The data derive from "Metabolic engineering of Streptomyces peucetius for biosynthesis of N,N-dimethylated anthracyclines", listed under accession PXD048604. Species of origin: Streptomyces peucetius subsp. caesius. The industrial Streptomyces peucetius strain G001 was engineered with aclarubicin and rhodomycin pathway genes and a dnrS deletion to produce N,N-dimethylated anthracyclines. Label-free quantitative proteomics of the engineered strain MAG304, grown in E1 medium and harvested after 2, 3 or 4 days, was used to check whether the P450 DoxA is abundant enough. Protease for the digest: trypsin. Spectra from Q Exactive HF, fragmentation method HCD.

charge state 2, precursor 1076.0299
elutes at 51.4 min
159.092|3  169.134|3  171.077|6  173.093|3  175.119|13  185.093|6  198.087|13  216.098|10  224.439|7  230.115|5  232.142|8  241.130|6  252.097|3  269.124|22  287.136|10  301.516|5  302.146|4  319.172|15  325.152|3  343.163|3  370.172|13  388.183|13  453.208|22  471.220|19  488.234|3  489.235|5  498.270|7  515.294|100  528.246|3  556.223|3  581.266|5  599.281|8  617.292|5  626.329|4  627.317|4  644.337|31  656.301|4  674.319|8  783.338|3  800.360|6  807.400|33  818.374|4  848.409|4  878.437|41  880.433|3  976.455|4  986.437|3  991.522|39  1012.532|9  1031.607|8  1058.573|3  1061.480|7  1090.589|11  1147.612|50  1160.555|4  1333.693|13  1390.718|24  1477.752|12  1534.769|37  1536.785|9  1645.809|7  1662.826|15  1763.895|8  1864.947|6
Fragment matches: y1 +R 175.119; y2 +G 232.142; y3 +S 319.172; y5 +PV 515.294; y6 +E 644.337; y7 +Y 807.400; y8 +A 878.437; y9 +L 991.522; y10 +V 1090.589; y11 +G 1147.612; y12 +W 1333.693; y13 +G 1390.718; y14 +S 1477.752; y15 +G 1534.769; y16 +Q 1662.826; y17 +T 1763.895; y18 +T 1864.947; b2 +(+57.02)-AS 216.098; b3 +A 287.136; b4 +T 388.183; b5 +T 489.235; b6 +Q 617.292; b7 +G 674.319; b9 +SG 818.374; b11 +WG 1061.480; y3-NH3 302.146; y5-NH3 498.270; y6-H2O 626.329; y6-NH3 627.317; y16-NH3 1645.809; b2-H2O 198.087; b3-H2O 269.124; b4-H2O 370.172; b5-H2O 471.220; b6-H2O 599.281; b7-H2O 656.301; b9-H2O 800.360; b10-H2O 986.437; int. AT 173.093; int. TQ 230.115; imm W 159.092
Assignment: (+57.02)-ASATTQGSGWGVLAYEPVSGR
Confidence: 70%
Other contenders: -
Observed mass: 2150.045 Da